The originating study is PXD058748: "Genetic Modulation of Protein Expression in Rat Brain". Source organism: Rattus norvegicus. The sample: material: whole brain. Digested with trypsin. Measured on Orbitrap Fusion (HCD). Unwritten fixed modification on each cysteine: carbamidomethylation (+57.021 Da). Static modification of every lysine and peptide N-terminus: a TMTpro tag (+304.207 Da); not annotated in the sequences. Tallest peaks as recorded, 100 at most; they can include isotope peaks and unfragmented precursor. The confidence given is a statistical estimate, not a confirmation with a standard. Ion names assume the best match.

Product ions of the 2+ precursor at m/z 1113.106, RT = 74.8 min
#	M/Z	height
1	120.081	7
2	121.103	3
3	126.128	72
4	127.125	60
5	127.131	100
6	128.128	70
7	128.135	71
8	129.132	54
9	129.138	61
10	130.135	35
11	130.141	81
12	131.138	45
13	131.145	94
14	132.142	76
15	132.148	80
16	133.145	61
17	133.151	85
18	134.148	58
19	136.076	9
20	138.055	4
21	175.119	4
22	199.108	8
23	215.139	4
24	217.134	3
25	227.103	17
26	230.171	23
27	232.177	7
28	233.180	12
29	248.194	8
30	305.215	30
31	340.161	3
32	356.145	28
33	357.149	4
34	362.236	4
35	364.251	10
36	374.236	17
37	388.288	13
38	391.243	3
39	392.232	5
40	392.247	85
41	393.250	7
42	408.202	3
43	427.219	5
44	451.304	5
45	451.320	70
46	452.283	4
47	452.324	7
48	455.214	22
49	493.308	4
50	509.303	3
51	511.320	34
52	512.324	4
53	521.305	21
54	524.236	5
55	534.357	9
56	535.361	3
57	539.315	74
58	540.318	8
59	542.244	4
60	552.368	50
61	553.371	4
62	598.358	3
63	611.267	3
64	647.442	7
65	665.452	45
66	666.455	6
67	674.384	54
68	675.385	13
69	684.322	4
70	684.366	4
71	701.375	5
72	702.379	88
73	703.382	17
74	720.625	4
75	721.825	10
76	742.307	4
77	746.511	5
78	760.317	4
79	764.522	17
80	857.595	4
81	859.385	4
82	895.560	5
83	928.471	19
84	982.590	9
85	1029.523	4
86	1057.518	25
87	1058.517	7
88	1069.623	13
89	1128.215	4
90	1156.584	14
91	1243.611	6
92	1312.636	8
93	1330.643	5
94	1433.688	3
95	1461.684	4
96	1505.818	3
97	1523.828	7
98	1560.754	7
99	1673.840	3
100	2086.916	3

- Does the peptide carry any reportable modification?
  No, none.

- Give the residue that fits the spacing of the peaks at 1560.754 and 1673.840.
  Taking the difference yields 113.086, in agreement with leucine or isoleucine (L/I), residue mass 113.084.

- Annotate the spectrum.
  451.320,y1 +K
552.368,y2 +T
665.452,y3 +L
764.522,y4 +V
895.560,y5 +M
982.590,y6 +S
1069.623,y7 +S
1523.828,y11
392.247,b1 +S
539.315,b2 +F
702.379,b3 +Y
928.471,b5 +PE
1057.518,b6 +E
1156.584,b7 +V
1243.611,b8 +S
1330.643,b9 +S
1461.684,b10 +M
1560.754,b11 +V
1673.840,b12 +L
534.357,y2-H2O
647.442,y3-H2O
746.511,y4-H2O
1505.818,y11-H2O
521.305,b2-H2O
684.366,b3-H2O
1312.636,b9-H2O
364.251,a1
511.320,a2
674.384,a3
1029.523,a6
1433.688,a10
199.108,int PE-CO
215.139,int LT
227.103,int PE
356.145,int PEE
455.214,int PEEV
542.244,int PEEVS
120.081,imm F
136.076,imm Y
305.215,cleaved tag
126.128,reporter
127.125,reporter
127.131,reporter
128.128,reporter
128.135,reporter
129.132,reporter
129.138,reporter
130.135,reporter
130.141,reporter
131.138,reporter
131.145,reporter
132.142,reporter
132.148,reporter
133.145,reporter
133.151,reporter
134.148,reporter
357.149,int PEE isotope
393.250,b1 isotope
452.324,y1 isotope
512.324,a2 isotope
535.361,y2-H2O isotope
540.318,b2 isotope
553.371,y2 isotope
666.455,y3 isotope
675.385,a3 isotope
703.382,b3 isotope
1058.517,b6 isotope

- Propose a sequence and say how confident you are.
  SFYPEEVSSMVLTK
Est. probability: 99%

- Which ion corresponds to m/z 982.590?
  The signal at m/z 982.590 corresponds to y6, namely the last 6 residues (SMVLTK), charge 1+.

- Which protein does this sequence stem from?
  Heat shock cognate 71 kDa protein (Hspa8, P63018), residues 113 to 126; the same sequence is also encoded elsewhere (other genes: 4).